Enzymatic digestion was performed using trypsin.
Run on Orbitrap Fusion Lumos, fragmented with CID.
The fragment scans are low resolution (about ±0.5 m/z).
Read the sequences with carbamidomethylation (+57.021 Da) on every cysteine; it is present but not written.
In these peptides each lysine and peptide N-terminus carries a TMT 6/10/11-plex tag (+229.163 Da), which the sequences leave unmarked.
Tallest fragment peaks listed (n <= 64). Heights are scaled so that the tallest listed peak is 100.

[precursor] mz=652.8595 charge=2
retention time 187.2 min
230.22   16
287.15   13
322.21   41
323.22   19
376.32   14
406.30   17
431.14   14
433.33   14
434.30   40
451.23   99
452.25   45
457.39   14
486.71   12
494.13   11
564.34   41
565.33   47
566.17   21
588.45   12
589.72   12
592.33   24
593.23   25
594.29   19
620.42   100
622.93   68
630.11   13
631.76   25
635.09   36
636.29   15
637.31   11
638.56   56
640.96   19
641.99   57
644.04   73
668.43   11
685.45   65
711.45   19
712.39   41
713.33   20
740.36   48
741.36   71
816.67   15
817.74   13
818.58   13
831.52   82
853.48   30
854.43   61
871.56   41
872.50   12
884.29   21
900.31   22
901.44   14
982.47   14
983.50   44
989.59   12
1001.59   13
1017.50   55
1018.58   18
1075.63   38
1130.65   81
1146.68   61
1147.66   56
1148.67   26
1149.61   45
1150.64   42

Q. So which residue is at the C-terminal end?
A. R, that is, arginine.

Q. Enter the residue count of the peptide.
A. A total of 8 residues.

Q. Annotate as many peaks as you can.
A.
y(4): 588.45
y(5): 685.45
y(6): 871.56
y(7): 1018.58
b(1): 287.15
b(2): 434.30
b(3): 620.42
b(5): 831.52
b(6): 1017.50
b(7): 1130.65
y(3)-NH3: 457.39
y(5)-NH3: 668.43
y(6)-H2O: 853.48
y(7)-NH3: 1001.59
a(2): 406.30
a(3): 592.33
a(6): 989.59
precursor-H2O²⁺: 644.04
y(6) 13C: 872.50

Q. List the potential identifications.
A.
* GFWPNWLR: 99%

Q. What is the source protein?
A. Kidney mitochondrial carrier protein 1 (SLC25A30, Q5SVS4), residues 264 to 271; number of other genes with the same peptide: 1.